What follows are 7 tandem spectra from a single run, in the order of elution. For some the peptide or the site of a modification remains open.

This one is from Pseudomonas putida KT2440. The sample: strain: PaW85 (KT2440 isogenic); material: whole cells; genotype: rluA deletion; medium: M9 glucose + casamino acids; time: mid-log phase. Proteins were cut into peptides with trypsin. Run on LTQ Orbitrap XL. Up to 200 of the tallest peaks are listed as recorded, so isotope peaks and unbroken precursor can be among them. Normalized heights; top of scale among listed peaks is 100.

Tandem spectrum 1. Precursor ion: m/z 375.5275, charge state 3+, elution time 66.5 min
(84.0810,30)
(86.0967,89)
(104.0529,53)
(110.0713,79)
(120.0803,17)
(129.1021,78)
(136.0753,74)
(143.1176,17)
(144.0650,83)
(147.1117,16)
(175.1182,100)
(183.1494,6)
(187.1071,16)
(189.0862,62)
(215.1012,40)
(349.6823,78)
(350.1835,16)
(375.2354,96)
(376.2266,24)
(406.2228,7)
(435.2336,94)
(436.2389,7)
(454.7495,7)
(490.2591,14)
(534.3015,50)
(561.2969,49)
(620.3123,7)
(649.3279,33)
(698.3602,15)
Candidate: DTPLHASIDR (prob. 0.50) / DTPLHASLDR (prob. 0.50)
Mass alone cannot separate the I and L versions.
Ions assigned, taking the likeliest candidate:
86.0967: Imm-L/I
110.0713: Imm-H
175.1182: y1
189.0862: a2
349.6823: y6²⁺
350.1835: y6²⁺ M+1
406.2228: y7²⁺
454.7495: y8²⁺
490.2591: y4
561.2969: y5
698.3602: y6

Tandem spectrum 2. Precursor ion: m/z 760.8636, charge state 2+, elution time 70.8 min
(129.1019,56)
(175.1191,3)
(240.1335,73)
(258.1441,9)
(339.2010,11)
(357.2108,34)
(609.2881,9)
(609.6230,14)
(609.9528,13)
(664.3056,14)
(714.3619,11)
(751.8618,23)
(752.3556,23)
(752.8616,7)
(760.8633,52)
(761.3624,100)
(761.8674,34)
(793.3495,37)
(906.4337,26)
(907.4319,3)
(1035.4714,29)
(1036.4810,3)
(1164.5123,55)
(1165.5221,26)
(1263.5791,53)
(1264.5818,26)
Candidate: EKVEEIETEQMR (prob. 0.99)
Error: -4.1 ppm
Cleavages seen: 7 of 11
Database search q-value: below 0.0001
Source protein: Recombination-associated protein RdgC (rdgC, Q88M72)
Ions assigned:
175.1191: y1
240.1335: b2-H2O
258.1441: b2
339.2010: b3-H2O
357.2108: b3
664.3056: y5
751.8618: precursor-H2O²⁺
760.8633: precursor²⁺
793.3495: y6
906.4337: y7
907.4319: y7 M+1
1035.4714: y8
1036.4810: y8 M+1
1164.5123: y9
1165.5221: y9 M+1
1263.5791: y10
1264.5818: y10 M+1

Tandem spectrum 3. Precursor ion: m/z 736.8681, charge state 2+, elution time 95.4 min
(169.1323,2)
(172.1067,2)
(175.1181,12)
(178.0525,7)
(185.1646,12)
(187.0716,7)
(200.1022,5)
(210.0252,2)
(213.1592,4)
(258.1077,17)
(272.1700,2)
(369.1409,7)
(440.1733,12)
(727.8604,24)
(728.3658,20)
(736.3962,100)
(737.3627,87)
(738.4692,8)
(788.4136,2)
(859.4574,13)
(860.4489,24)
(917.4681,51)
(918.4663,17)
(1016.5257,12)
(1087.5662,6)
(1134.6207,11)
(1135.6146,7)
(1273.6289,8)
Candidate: QAGEAVGPLSVSSDR (prob. 0.90)
Error: -3.4 ppm
Cleavages seen: 6 of 14
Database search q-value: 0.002
Source protein: Uncharacterized protein (PP_3795, Q88GC9)
Ions assigned:
172.1067: a2
175.1181: y1
187.0716: int GE
200.1022: b2
258.1077: int AGE
369.1409: b4-NH3
440.1733: b5-NH3
727.8604: precursor-H2O²⁺
728.3658: precursor-H2O²⁺ M+1
860.4489: y8
917.4681: y9
918.4663: y9 M+1
1016.5257: y10
1087.5662: y11
1273.6289: y13

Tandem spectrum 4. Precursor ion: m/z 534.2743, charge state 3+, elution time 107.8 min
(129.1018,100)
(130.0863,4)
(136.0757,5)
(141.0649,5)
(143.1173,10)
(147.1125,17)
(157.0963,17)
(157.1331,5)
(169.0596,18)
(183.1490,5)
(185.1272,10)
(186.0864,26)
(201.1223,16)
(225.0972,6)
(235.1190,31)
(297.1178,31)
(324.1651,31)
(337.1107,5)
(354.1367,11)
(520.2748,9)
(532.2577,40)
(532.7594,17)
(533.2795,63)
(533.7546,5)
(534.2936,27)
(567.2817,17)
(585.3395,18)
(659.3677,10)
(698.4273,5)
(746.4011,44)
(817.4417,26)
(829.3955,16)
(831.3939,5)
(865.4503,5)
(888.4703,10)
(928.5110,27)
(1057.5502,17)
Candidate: GVIADQEAASADNIVK (prob. 0.75) / GVIADQEAASADNLVK (prob. 0.10)
Mass alone cannot separate the I and L versions.
Ions assigned, taking the likeliest candidate:
129.1018: a2
130.0863: y1-NH3
147.1125: y1
157.0963: b2
157.1331: int IA-CO
185.1272: int IA
567.2817: b6-NH3
659.3677: y6
746.4011: y7
817.4417: y8
888.4703: y9

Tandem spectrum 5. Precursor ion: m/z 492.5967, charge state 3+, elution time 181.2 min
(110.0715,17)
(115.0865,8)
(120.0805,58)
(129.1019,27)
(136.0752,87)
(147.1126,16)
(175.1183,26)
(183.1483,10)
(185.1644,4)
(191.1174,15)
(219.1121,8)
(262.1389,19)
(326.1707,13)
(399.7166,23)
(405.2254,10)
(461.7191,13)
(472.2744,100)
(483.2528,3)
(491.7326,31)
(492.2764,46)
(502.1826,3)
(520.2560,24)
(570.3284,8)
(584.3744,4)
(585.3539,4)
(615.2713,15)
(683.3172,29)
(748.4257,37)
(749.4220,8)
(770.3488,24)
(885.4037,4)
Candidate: DGQSNLLYLPLDK (prob. 0.99)
Error: +1.0 ppm
Cleavages seen: 7 of 12
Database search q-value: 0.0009
Source protein: Protein HflK (hflK, Q88DD5)
Ions assigned:
129.1019: y1-H2O
136.0752: Imm-Y
147.1126: y1
262.1389: y2
326.1707: int PLD
472.2744: y4
502.1826: b5
585.3539: y5
615.2713: b6
748.4257: y6

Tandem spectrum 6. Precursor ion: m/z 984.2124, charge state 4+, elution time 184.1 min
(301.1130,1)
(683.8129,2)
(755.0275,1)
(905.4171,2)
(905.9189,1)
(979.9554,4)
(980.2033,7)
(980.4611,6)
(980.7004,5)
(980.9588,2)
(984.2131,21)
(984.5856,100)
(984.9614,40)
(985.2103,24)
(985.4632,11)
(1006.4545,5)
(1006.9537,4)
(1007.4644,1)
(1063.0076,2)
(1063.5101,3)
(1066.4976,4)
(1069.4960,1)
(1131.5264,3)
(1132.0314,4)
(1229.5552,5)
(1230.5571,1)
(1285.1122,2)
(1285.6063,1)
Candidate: NGEWDKGTLTEDNVLHISEGSTALHYGQQC(cam)FEGLK (prob. 0.60)
Ions assigned:
301.1130: b3
683.8129: y11²⁺
905.4171: b16²⁺
905.9189: b16²⁺ M+1
979.9554: precursor-NH3⁴⁺
980.2033: precursor-NH3⁴⁺ M+1
980.4611: precursor-NH3⁴⁺ M+2
984.2131: precursor⁴⁺
1006.4545: y18²⁺
1006.9537: y18²⁺ M+1
1007.4644: y18²⁺ M+2
1063.0076: y19²⁺
1063.5101: y19²⁺ M+1
1066.4976: y9
1131.5264: y20²⁺
1132.0314: y20²⁺ M+1
1229.5552: y10
1230.5571: y10 M+1

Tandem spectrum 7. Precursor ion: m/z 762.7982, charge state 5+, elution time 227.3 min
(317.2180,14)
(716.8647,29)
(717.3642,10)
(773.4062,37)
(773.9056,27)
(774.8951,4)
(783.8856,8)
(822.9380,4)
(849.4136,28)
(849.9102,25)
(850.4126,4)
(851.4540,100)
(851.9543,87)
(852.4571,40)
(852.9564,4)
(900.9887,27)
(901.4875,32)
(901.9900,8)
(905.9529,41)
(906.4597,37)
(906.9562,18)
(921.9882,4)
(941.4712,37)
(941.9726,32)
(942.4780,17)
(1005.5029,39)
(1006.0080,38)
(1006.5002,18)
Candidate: LYRHDIMGSIAHATMLAQVGVLSDAERDTIIDGLK (prob. 0.90)
Error: -1.5 ppm
Cleavages seen: 10 of 34
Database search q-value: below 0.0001
Source protein: Argininosuccinate lyase (argH, P59618)
Ions assigned:
317.2180: y3
716.8647: y13²⁺
717.3642: y13²⁺ M+1
773.4062: y14²⁺
773.9056: y14²⁺ M+1
774.8951: b14-H2O²⁺
783.8856: b14²⁺
822.9380: y15²⁺
849.4136: b15²⁺
849.9102: b15²⁺ M+1
850.4126: b15²⁺ M+2
851.4540: y16²⁺
851.9543: y16²⁺ M+1
852.4571: y16²⁺ M+2
852.9564: y16²⁺ M+3
900.9887: y17²⁺
901.4875: y17²⁺ M+1
901.9900: y17²⁺ M+2
905.9529: b16²⁺
906.4597: b16²⁺ M+1
906.9562: b16²⁺ M+2
941.4712: b17²⁺
941.9726: b17²⁺ M+1
942.4780: b17²⁺ M+2
1005.5029: b18²⁺
1006.0080: b18²⁺ M+1